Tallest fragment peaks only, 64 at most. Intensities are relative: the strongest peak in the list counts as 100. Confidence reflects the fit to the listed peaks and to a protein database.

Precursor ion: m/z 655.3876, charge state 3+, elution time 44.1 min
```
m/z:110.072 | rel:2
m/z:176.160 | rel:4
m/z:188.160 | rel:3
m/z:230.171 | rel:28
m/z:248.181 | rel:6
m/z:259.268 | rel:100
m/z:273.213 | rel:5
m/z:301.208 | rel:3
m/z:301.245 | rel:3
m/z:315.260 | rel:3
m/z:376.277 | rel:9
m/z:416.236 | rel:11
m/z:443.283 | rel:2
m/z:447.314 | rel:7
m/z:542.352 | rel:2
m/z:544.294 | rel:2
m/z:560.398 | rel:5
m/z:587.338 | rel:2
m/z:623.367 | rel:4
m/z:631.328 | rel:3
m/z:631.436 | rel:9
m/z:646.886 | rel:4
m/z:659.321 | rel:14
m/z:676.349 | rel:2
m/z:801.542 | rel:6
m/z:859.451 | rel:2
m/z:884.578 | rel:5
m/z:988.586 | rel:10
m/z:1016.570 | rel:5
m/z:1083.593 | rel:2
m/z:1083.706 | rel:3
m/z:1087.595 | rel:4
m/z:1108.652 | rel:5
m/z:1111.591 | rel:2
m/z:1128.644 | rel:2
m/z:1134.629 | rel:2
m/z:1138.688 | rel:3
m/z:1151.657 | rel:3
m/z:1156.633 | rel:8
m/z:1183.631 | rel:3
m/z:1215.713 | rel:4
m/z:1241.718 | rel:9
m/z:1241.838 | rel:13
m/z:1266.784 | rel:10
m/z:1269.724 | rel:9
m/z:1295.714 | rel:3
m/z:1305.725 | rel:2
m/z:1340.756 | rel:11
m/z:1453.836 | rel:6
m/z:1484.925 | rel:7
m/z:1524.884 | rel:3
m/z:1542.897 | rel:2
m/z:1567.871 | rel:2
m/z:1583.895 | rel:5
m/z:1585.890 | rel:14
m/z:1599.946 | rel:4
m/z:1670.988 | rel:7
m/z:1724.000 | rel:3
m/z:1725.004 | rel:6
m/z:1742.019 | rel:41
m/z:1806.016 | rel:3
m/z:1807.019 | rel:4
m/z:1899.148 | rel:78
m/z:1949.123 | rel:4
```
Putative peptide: [TMT6plex]-ADQDK[TMT6plex]M[Oxidation]GIALAK[TMT6plex], high, 90%
Formula: C77[13C]12H153N18[15N]3O25S
Share of listed intensity explained: 31%
Backbone bonds with an ion: 9 of 11
Protein match: Elongation factor G (fusA, P80868)
Protein positions: 417-428
Fragment annotation: {"230.171": "intact tag", "273.213": "a1", "301.208": "b1", "376.277": "y1", "416.236": "b2", "447.314": "y2", "544.294": "b3", "560.398": "y3", "631.328": "a4", "631.436": "y4", "659.321": "b4", "801.542": "y6", "884.578": "y7-CH4SO", "1156.633": "b7-CH4SO", "1241.838": "y8-CH4SO", "1269.724": "b8-CH4SO", "1340.756": "b9-CH4SO", "1453.836": "b10-CH4SO", "1484.925": "y10-CH4SO", "1524.884": "b11-CH4SO", "1599.946": "y11-CH4SO"}

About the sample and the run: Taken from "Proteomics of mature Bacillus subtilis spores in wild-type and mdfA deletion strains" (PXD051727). Sample from Bacillus subtilis PY79. Experimental condition: strain: PY79; material: mature spores; extract: high pH reversed-phase peptide fraction; fraction: 5. Protease used: trypsin. Note that the instrument was Orbitrap Fusion.